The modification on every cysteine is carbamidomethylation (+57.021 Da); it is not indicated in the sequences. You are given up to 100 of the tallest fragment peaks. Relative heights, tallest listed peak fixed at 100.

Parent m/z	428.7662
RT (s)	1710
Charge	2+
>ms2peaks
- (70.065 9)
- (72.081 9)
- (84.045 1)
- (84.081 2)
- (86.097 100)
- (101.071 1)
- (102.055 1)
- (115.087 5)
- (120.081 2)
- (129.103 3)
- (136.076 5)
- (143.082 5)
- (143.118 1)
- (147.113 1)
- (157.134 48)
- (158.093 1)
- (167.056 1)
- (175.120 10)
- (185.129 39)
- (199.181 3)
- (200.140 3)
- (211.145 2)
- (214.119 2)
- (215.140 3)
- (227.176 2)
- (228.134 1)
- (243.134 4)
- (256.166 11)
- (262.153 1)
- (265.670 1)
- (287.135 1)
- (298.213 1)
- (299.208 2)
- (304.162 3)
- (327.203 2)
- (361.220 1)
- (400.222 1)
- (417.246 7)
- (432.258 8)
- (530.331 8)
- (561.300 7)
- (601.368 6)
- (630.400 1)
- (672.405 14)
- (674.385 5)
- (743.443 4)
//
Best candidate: LAAALIER, 75% / IAAALIER, 25%
The I/L forms fit the peaks equally well.
Assigned peaks for the leading candidate:
86.097: immonium L/I
157.134: a2
185.129: b2
672.405: y6
256.166: b3
175.120: y1
530.331: y4
417.246: y3
601.368: y5
115.087: int AA-CO
143.082: int AA
743.443: y7
243.134: int IE
215.140: int IE-CO
199.181: int LI-CO
304.162: y2
327.203: b4
214.119: int AAA
299.208: a4
227.176: int LI
287.135: y2-NH3
102.055: immonium E
84.045: immonium E-H2O
298.213: int ALI
265.670: y4 2+
158.093: y1-NH3
400.222: y3-NH3

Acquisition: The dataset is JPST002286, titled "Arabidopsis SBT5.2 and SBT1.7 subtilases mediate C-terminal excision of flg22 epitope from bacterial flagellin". The study sought Arabidopsis apoplastic proteases that cleave bacterial flagellin at the C-terminus of the flg22 epitope. Proteins secreted into submerged culture medium were separated by native two-dimensional electrophoresis, active gel pieces were found with a fluorescence-quenching substrate and identified by in-gel digestion proteomics. Flagellin digests made with medium from wild-type and subtilase mutant plants were compared, and the leaf apoplast proteome was compared with the submerged culture medium proteome. Proteolytic enzyme: trypsin. The peptide ions were fragmented by HCD; the mass spectrometer was Q Exactive.